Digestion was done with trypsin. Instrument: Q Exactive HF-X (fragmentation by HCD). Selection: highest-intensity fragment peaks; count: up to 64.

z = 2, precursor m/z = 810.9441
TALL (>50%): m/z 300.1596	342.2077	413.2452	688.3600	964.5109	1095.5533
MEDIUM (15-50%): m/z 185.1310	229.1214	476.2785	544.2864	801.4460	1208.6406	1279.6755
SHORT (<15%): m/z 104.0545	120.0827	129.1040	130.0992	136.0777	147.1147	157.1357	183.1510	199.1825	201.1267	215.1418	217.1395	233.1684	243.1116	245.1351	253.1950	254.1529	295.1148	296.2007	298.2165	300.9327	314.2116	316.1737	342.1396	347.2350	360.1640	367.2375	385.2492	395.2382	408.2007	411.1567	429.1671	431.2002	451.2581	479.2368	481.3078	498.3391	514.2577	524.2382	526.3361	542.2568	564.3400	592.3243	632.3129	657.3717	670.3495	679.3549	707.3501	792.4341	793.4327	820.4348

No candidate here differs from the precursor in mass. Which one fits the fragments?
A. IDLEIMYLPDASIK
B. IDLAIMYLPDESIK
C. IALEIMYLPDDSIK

B fits best. The b and y ion matches total 5 for A, 14 for B and 4 for C.

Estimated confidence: 99%
Peak identities: 147.1147 [y1], 347.2350 [y3], 476.2785 [y4], 688.3600 [y6], 801.4460 [y7], 964.5109 [y8], 1095.5533 [y9], 1208.6406 [y10], 1279.6755 [y11], 229.1214 [b2], 342.2077 [b3], 413.2452 [b4], 526.3361 [b5], 657.3717 [b6], 820.4348 [b7], 129.1040 [y1-18], 670.3495 [y6-18], 395.2382 [b4-18], 201.1267 [a2], 314.2116 [a3], 385.2492 [a4], 498.3391 [a5], 157.1357 [int LA-28], 185.1310 [int LA], 217.1395 [int IM-28], 245.1351 [int IM], 295.1148 [int MY], 298.2165 [int LAI], 300.1596 [int DLA], 316.1737 [int AIM], 408.2007 [int IMY], 429.1671 [int PDES], 479.2368 [int AIMY], 542.2568 [int PDESI], 104.0545 [imm(M)], 136.0777 [imm(Y)]